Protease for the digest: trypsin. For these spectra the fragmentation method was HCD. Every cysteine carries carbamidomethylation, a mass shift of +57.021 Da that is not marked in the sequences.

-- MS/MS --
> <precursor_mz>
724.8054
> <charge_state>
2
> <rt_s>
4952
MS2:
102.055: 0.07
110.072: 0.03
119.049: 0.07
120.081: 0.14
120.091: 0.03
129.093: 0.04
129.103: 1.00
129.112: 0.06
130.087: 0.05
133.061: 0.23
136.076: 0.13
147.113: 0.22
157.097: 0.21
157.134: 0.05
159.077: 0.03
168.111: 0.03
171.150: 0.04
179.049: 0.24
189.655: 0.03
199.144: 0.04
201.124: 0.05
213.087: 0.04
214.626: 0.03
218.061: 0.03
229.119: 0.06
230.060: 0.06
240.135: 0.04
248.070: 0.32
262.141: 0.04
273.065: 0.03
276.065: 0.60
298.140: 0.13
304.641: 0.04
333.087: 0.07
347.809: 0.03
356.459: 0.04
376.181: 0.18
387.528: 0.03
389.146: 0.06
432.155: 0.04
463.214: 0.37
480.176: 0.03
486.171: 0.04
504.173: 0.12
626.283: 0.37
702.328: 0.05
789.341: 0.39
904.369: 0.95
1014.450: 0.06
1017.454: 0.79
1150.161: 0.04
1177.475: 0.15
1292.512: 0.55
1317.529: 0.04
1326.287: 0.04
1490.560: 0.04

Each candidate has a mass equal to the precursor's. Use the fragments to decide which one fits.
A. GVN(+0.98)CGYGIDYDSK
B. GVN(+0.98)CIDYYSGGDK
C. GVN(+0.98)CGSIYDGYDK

Selected: B, GVN(+0.98)CIDYYSGGDK.

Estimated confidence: 99%
Matched peaks: 129.103: a2; 130.087: y1-NH3; 136.076: Y immonium; 147.113: y1; 157.097: b2; 201.124: internal ID-CO; 229.119: internal ID; 248.070: internal N(+0.98)C-CO; 262.141: y2; 276.065: internal N(+0.98)C; 304.641: y6-H2O²⁺; 376.181: y4; 389.146: internal N(+0.98)CI; 432.155: b4; 463.214: y5; 504.173: internal N(+0.98)CID; 626.283: y6; 789.341: y7; 904.369: y8; 1017.454: y9; 1177.475: y10; 1292.512: y11